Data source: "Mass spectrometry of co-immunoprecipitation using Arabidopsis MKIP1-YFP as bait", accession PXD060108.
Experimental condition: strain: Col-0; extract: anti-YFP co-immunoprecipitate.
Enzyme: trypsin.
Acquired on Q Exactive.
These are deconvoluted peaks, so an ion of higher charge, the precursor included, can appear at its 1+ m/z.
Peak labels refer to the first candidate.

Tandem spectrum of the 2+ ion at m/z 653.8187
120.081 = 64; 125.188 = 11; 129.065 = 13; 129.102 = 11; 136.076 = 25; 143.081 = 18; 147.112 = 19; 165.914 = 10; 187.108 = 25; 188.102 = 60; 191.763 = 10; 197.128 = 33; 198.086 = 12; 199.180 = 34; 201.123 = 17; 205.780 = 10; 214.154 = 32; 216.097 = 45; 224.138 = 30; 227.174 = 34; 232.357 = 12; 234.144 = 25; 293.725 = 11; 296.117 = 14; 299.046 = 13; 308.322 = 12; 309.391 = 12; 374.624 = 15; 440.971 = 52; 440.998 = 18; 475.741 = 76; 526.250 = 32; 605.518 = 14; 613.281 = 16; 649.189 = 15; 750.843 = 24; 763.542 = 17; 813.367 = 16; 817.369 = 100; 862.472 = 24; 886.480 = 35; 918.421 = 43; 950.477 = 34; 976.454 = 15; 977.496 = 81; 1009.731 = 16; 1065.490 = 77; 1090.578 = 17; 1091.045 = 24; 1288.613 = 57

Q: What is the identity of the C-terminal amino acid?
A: Lysine (K)

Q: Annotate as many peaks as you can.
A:
147.112	y1
234.144	y2
526.250	y4
613.281	y5
817.369	y7
918.421	y8
1065.490	y9
129.102	y1-H2O
224.138	b2-H2O
214.154	a2
120.081	immonium F
136.076	immonium Y

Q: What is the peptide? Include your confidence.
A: {"QLFTGFSYESK": "99%"}

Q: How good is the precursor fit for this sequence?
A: The calculated m/z is 653.8193, so the error is -1.0 ppm.

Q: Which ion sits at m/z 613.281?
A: What appears at m/z 613.281 is y5, namely the last 5 residues (SYESK), charge 1+.